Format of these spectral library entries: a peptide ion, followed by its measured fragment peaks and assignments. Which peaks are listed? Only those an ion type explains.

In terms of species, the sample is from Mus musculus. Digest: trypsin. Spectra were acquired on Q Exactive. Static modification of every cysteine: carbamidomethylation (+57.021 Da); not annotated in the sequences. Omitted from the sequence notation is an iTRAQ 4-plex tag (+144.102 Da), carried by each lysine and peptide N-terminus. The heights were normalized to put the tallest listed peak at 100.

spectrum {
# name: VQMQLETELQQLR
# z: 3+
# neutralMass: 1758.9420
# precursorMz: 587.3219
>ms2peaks
631.3360 : 100 = b4, 887.4950 : 69 = y7
657.4060 : 65 = y5, 544.3200 : 62 = y4
503.2770 : 55 = b3, 372.2360 : 54 = b2
175.1190 : 41 = y1, 744.4200 : 35 = b5
786.4480 : 32 = y6, 416.2620 : 28 = y3
1016.5400 : 23 = y8, 102.0550 : 21 = Imm-E
288.2030 : 19 = y2, 603.3410 : 16 = a4
145.1080 : 14 = whole tag, 527.2930 : 14 = y4-17
873.4630 : 14 = b6, 998.5300 : 13 = y8-18
231.0980 : 12 = int. ET, 101.0710 : 10 = Imm-Q
213.0870 : 10 = int. ET-18, 475.2810 : 10 = a3
104.0530 : 10 = Imm-M, 271.1760 : 9 = y2-17
244.1770 : 9 = b1, 956.4980 : 9 = b7-18
242.1500 : 9 = int. QL, 768.4360 : 8 = y6-18
243.1340 : 8 = int. LE, 399.2350 : 8 = y3-17
215.1390 : 8 = int. LE-28, 203.1020 : 7 = int. ET-28
158.0920 : 7 = y1-17, 1129.6200 : 6 = y9
}
Conf.: 99%

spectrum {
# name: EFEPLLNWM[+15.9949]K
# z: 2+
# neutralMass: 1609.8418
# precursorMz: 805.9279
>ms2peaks
550.2630 : 100 = b3, 274.1520 : 84 = b1
291.2150 : 81 = y1, 374.2520 : 68 = y2-64
997.5970 : 64 = y7-64, 145.1080 : 49 = whole tag
246.1570 : 48 = a1, 674.3760 : 46 = y4-64
560.3320 : 40 = y3-64, 421.2200 : 39 = b2
522.2680 : 31 = a3, 159.0920 : 27 = Imm-W
120.0810 : 27 = Imm-F, 787.4590 : 26 = y5-64
760.4010 : 25 = b5, 647.3170 : 24 = b4
211.1440 : 23 = int. PL, 183.1490 : 21 = int. PL-28
624.3340 : 13 = y3, 438.2720 : 12 = int. PLLN
738.3720 : 11 = y4, 1061.5930 : 11 = y7
393.2250 : 10 = a2, 773.9310 : 9 = parent-64^2
324.2280 : 8 = int. PLL, 900.5450 : 8 = y6-64
732.4060 : 8 = a5, 873.4890 : 8 = b6
227.1030 : 7 = int. EP, 987.5280 : 7 = b7
1273.7070 : 6 = y9-64, 438.2470 : 6 = y2
301.1300 : 5 = int. NW, 374.1730 : 5 = int. FEP
851.4530 : 5 = y5
}
Conf.: 99%

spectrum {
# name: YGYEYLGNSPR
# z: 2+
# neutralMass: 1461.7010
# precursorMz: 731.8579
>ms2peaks
1155.5400 : 100 = y10, 145.1090 : 80 = whole tag
255.1450 : 66 = y2-17, 806.4150 : 62 = y7
657.3000 : 60 = b4, 175.1190 : 57 = y1
500.2630 : 51 = a3, 272.1720 : 40 = y2
820.3630 : 35 = b5, 935.4590 : 32 = y8
530.2680 : 30 = y5, 528.2580 : 28 = b3
136.0760 : 27 = Imm-Y, 643.3530 : 27 = y6
308.1720 : 24 = b1, 280.1780 : 20 = a1
1098.5220 : 20 = y9, 350.1340 : 18 = int. GYE
158.0920 : 17 = y1-17, 342.1770 : 17 = y3-17
513.1980 : 13 = int. GYEY, 359.2050 : 13 = y3
792.3680 : 13 = a5, 293.1130 : 13 = int. YE
629.3060 : 11 = a4, 456.2200 : 11 = y4-17
221.0910 : 9 = int. GY, 112.0870 : 9 = Imm-R-17
193.0970 : 9 = int. GY-28, 933.4460 : 8 = b6
365.1950 : 8 = b2, 1288.5930 : 8 = b10
990.4680 : 8 = b7
}
Conf.: 99%

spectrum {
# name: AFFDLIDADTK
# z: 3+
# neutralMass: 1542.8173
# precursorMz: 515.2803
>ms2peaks
625.3100 : 100 = b4, 392.2620 : 44 = y2
738.3950 : 24 = b5, 693.3530 : 21 = y5
291.2150 : 20 = y1, 507.2890 : 13 = y3
578.3260 : 9 = y4, 159.0760 : 9 = int. DA-28
510.2830 : 9 = b3, 145.1080 : 8 = whole tag
363.2150 : 8 = b2, 120.0810 : 6 = Imm-F
710.3990 : 6 = a5, 216.1450 : 6 = b1
482.2890 : 6 = a3, 489.2790 : 5 = y3-18
229.1180 : 5 = int. DL, 187.0710 : 5 = int. DA
675.3430 : 4 = y5-18, 560.3160 : 3 = y4-18
374.2520 : 3 = y2-18, 201.1230 : 3 = int. DL-28
966.5050 : 2 = b7, 188.1510 : 2 = a1
274.1870 : 2 = y1-17, 302.0970 : 1 = int. DAD
}
Conf.: 99%

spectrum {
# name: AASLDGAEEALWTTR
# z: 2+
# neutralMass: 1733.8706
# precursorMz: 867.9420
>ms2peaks
1133.5620 : 100 = y10, 175.1190 : 81 = y1
356.2060 : 69 = b3-18, 145.1080 : 69 = whole tag
602.3290 : 58 = b5, 216.1460 : 57 = b1
1248.5840 : 51 = y11, 374.2180 : 42 = b3
188.1500 : 34 = a1, 747.4130 : 26 = y6
159.0910 : 26 = Imm-W, 287.1830 : 26 = b2
659.3490 : 25 = b6, 1519.7340 : 23 = y14
1005.4980 : 23 = y8, 988.4700 : 20 = b9
563.2940 : 20 = y4, 158.0920 : 17 = y1-17
1448.7070 : 16 = y13
}
Conf.: 99%